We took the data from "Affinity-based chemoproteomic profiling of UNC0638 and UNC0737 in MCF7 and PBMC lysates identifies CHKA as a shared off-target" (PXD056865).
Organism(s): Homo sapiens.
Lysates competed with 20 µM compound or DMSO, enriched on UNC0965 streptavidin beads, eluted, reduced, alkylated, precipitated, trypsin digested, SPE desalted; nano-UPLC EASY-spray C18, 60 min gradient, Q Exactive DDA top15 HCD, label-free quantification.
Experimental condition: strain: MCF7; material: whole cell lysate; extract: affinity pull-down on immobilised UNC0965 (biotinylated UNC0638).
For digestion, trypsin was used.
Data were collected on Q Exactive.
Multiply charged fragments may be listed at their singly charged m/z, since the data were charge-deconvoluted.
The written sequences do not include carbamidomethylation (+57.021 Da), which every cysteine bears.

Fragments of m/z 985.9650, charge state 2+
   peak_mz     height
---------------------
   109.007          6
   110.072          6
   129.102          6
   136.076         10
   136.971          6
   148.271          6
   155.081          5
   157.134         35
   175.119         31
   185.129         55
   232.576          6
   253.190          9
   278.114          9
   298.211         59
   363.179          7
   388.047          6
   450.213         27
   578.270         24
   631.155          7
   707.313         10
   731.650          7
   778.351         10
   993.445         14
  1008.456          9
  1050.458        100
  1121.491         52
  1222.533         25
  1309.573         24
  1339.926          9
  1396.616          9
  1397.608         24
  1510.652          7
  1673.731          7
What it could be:
1) ALIYNSSTAGSQAEQSGMR (99%)
Molecular formula: C80H131N25O31S | Bond coverage: 15 of 18 | Precursor neutral mass: 1969.915 Da | Residues whose order the peaks leave open: A1-L2, S11-Q12, G17-M18
Peak annotations:
* 136.076 = Imm-Y
* 157.134 = a2
* 175.119 = y1
* 185.129 = b2
* 278.114 = YN internal
* 298.211 = b3
* 363.179 = y3
* 450.213 = y4
* 578.270 = y5
* 707.313 = y6
* 778.351 = y7
* 993.445 = y9
* 1050.458 = y10
* 1121.491 = y11
* 1222.533 = y12
* 1309.573 = y13
* 1396.616 = y14
* 1510.652 = y15
* 1673.731 = y16